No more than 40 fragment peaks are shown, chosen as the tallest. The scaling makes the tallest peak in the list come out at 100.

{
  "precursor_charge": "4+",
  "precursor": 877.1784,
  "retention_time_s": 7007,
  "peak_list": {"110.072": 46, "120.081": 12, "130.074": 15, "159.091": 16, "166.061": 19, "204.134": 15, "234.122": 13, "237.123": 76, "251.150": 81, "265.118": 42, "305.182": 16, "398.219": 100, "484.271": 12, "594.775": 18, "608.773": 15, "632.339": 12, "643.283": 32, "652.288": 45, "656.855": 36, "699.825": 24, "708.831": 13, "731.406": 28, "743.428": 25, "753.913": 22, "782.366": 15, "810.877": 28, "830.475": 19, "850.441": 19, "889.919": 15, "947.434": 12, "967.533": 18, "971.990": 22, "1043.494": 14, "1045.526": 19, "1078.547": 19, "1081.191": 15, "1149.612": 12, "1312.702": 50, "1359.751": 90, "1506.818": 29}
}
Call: TYLGEHYNTHSLFGWSQTAPTFHVVQQATGK
Assignment confidence: firm, 99%
Modified residues: none
Share of listed intensity explained: 58%
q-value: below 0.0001
Source protein: Uncharacterized protein (SIIL, A0A8V0Y3X9)
Precursor neutral mass: 3504.684 Da
Order not shown by the fragments: T1-Y2, L3-H10, Q17-A19, P20-F22, Q26-A28, G30-K31
Peak identities:
* 110.072 = imm. H
* 120.081 = imm. F
* 159.091 = imm. W
* 204.134 = y2
* 237.123 = a2
* 265.118 = b2
* 305.182 = y3
* 484.271 = y9²⁺
* 608.773 = b10²⁺
* 632.339 = y6
* 643.283 = b11-H2O²⁺
* 652.288 = b11²⁺
* 656.855 = y12²⁺
* 699.825 = b12-H2O²⁺
* 708.831 = b12²⁺
* 731.406 = y7
* 782.366 = b13²⁺
* 810.877 = b14²⁺
* 830.475 = y8
* 850.441 = y16²⁺
* 947.434 = b16²⁺
* 967.533 = y9
* 971.990 = y18²⁺
* 1045.526 = y19²⁺
* 1081.191 = y29³⁺
* 1312.702 = y12

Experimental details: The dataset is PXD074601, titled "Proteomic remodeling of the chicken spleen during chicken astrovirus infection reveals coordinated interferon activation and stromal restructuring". The origin of the sample is Gallus gallus. Conditions of this sample: strain: specific-pathogen-free White Leghorn; material: spleen; time: 4 days post-infection. The proteins had been digested by trypsin. Tandem mass spectra were obtained on Q Exactive.